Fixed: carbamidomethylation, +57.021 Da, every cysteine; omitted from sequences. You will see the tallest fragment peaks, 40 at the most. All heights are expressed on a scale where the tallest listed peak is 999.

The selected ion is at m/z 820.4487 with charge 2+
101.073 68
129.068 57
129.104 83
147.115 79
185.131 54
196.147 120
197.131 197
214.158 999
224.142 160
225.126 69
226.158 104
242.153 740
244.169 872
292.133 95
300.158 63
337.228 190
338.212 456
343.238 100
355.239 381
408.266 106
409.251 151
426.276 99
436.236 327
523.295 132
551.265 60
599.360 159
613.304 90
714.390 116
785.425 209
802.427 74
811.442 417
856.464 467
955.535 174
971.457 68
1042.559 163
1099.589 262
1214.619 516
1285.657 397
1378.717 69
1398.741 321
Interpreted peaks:
147.115: y1
244.169: y2
343.238: y3
599.360: y5
714.390: y6
785.425: y7
856.464: y8
955.535: y9
1042.559: y10
1099.589: y11
1214.619: y12
1285.657: y13
1398.741: y14
242.153: b2
355.239: b3
426.276: b4
129.104: y1-H2O
226.158: y2-H2O
224.142: b2-H2O
225.126: b2-NH3
337.228: b3-H2O
338.212: b3-NH3
408.266: b4-H2O
409.251: b4-NH3
523.295: b5-H2O
1378.717: b14-H2O
101.073: a1
214.158: a2
811.442: precursor-H2O++
185.131: internal LA
197.131: internal VP
300.158: internal LAN[Deamidated]
Top candidate: QILAN[Deamidated]GSVAADQQVPK
Assignment confidence: 99%
Other possibilities: -
Formula: C70H118N20O25; Monoisotopic mass: 1638.8577 Da; Precursor error: +15.3 ppm; Bonds covered: 13 of 15; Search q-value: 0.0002; Protein match: Peptide ABC transporter substrate-binding protein (oppA, A0A1D2KMJ9); Protein positions: 334-349; Neutral mass: 1638.883 Da

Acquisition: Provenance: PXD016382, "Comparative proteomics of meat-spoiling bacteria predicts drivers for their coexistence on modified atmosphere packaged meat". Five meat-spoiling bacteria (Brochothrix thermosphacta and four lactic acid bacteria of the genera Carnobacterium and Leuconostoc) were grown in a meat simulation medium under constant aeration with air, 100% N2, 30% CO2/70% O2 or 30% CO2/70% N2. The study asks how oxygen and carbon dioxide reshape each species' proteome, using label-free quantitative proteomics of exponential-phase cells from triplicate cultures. Sample details: material: bacterial cells; medium: meat simulation medium; time: exponential growth phase. The protease here was trypsin. Mass spectrometer: Q Exactive HF-X. Fragmentation method: HCD.